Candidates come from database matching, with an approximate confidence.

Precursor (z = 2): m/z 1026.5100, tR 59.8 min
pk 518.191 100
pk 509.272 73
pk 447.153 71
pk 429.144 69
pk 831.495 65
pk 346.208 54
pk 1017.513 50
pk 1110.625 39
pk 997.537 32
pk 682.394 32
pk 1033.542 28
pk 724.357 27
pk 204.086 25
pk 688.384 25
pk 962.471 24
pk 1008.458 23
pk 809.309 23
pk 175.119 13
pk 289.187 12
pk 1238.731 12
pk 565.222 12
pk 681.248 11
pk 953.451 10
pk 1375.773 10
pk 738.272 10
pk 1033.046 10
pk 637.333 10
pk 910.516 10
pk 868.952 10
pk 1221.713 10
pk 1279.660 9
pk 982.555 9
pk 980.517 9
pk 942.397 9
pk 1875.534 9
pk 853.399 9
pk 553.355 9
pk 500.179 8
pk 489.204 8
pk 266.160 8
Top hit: EVSMDDHKLSLDELHRK (99%)
Modified residues: none
Precursor error: -2.5 ppm
Explained intensity: 27%
Protein's organism: Homo sapiens
Observed mass: 2051.005 Da
Order taken from the database: E1-S3, M4-D6, L11-D12, L14-R16
Peak assignments: y4 (553.355); y5 (682.394); y11(2+) (688.384); y14(2+) (868.952); y7 (910.516); b8 (942.397); b16(2+) (953.451); y8-NH3 (980.517); y8 (997.537); p-H2O(2+) (1017.513); y9 (1110.625); y10-NH3 (1221.713); y10 (1238.731); y11 (1375.773)

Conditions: The sample derives from Homo sapiens. Experimental condition: material: colon mucosa biopsy (sigmoid); clinical group: ulcerative colitis (non-inflamed tissue); method: nanoLC C18, Q Exactive Plus, positive DDA, label-free. Enzyme used for proteolysis: trypsin. The fragmentation method was HCD.